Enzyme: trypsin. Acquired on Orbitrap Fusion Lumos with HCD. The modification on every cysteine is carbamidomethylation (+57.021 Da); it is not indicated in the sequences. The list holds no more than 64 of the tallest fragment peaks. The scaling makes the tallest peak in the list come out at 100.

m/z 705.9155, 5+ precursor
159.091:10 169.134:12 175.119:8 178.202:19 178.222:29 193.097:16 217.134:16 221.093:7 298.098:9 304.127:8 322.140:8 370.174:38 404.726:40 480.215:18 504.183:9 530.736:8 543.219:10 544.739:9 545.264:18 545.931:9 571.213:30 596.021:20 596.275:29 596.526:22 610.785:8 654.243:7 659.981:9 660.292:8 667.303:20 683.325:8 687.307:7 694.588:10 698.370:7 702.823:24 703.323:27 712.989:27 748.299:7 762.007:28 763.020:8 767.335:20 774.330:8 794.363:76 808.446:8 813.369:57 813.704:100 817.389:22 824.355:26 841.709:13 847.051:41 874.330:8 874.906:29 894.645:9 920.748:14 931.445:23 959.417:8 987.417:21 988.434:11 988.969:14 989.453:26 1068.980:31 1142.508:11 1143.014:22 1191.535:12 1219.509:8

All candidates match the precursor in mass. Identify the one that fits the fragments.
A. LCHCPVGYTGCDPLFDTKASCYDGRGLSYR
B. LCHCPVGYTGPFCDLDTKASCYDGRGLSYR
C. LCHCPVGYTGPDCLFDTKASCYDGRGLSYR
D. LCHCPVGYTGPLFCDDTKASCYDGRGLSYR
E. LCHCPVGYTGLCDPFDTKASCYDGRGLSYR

B, which is LCHCPVGYTGPFCDLDTKASCYDGRGLSYR. Compare the matched b and y ions: 16 for A, 22 for B, 18 for C, 18 for D and 17 for E.

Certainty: 99%
Peaks accounted for: 175.119 = y1, 193.097 = int. GY-CO, 221.093 = int. GY, 298.098 = int. CH, 304.127 = int. GYT-H2O, 322.140 = int. GYT, 404.726 = y7++, 543.219 = a4, 544.739 = b9++, 545.264 = y14+++, 571.213 = b4, 667.303 = y11++, 702.823 = y12++, 703.323 = y12++ M+1, 712.989 = y18+++, 748.299 = int. PFCDLD, 762.007 = y19+++, 767.335 = b6, 794.363 = y20+++, 808.446 = y7, 813.369 = y21+++, 813.704 = y21+++ M+1, 817.389 = y14++, 824.355 = b7, 847.051 = y22+++, 874.906 = y15++, 931.445 = y16++, 987.417 = b8, 988.969 = y17++, 1068.980 = y18++, 1142.508 = y19++, 1143.014 = y19++ M+1